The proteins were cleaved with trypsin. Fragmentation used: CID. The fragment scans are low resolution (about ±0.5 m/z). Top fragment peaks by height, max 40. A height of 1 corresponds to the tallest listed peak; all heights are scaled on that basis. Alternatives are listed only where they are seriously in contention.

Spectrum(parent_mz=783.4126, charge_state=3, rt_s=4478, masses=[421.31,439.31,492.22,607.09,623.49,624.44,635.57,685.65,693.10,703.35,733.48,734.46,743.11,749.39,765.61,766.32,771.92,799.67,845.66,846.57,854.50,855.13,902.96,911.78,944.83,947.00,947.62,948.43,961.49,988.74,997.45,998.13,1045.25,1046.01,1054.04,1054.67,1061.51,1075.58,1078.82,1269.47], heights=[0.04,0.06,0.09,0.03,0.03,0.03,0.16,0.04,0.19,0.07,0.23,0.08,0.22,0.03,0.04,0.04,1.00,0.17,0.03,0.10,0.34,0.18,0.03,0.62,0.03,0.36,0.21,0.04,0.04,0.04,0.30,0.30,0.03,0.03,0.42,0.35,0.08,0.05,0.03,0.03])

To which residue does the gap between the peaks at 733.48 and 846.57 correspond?
Difference 113.09, in line with leucine or isoleucine (L/I) (residue mass 113.08).

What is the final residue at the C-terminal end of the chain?
Arginine (R).

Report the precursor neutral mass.
The m/z less the proton mass (1.00728), all multiplied by 3, is 2347.216 Da.

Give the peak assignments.
733.48 [y5+]; 846.57 [y6+ +L]; 961.49 [y7+ +D]; 1075.58 [y8+ +N]; 607.09 [y9++ +H]; 635.57 [y10++ +G]; 693.10 [y11++ +D]; 749.39 [y12++ +I]; 854.50 [y14++ +PL]; 911.78 [y15++ +N]; 947.00 [y16++ +A]; 997.45 [y17++ +T]; 1054.04 [y18++ +L]; 703.35 [y18+++]; 845.66 [y14-H2O++]; 988.74 [y17-H2O++]; 1045.25 [y18-H2O++]; 439.31 [b4-NH3+]; 623.49 [b6-H2O+]; 743.11 [b14-H2O++]; 799.67 [b15-H2O++]; 1078.82 [b19-H2O++]; 734.46 [y5+ isotope]

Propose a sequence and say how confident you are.
QLLTANPLIDGHNDLPWQFR, 99%

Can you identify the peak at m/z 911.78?
m/z 911.78, ion y15++, the last 15 residues (NPLIDGHNDLPWQFR), charge 2+.

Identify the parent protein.
Dipeptidase (CGI_10017778, K1QAA3), residues 78 to 97; number of other genes with the same peptide: 2.

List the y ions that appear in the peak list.
y5, y6, y7, y8, y9, y10, y11, y12, y14, y15, y16, y17 and y18.

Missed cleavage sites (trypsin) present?
No missed cleavages.